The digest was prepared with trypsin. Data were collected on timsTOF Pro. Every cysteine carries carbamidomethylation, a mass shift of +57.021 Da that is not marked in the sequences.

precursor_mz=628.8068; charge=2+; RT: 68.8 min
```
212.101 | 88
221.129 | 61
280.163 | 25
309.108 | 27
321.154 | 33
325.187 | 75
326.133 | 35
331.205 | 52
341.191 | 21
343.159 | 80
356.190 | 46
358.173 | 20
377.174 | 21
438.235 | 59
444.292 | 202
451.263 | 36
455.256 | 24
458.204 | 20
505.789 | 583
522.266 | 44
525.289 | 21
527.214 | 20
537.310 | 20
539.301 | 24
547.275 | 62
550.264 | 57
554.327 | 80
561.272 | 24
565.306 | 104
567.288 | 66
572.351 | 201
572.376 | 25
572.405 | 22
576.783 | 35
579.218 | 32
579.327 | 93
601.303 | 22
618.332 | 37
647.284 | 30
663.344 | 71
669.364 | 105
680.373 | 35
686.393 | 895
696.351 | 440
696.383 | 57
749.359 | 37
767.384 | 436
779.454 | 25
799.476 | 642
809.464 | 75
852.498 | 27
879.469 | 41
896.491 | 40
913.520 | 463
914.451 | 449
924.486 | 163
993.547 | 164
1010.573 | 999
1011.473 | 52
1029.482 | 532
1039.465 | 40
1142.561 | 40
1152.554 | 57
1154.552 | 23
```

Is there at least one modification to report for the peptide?
No, nothing to report.

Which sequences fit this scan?
  NIDFAMNLYR	99%

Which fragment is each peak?
321.15 → y2-NH3
326.13 → b3-NH3
343.16 → b3
451.26 → y3
561.27 → b5
565.31 → y4
696.35 → y5
767.38 → y6
914.45 → y7
1011.47 → y8-H2O
1029.48 → y8
1142.56 → y9

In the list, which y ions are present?
y3, y4, y5, y6, y7, y8 and y9.

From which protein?
Protein Z-dependent protease inhibitor isoform X1 (serpina10b, A0A9Q9Z1S7, Cyprinus carpio), residues 70 to 79 (not unique: other genes encoding it, 1).

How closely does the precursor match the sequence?
The expected m/z is 628.8082, making the error -2.3 ppm.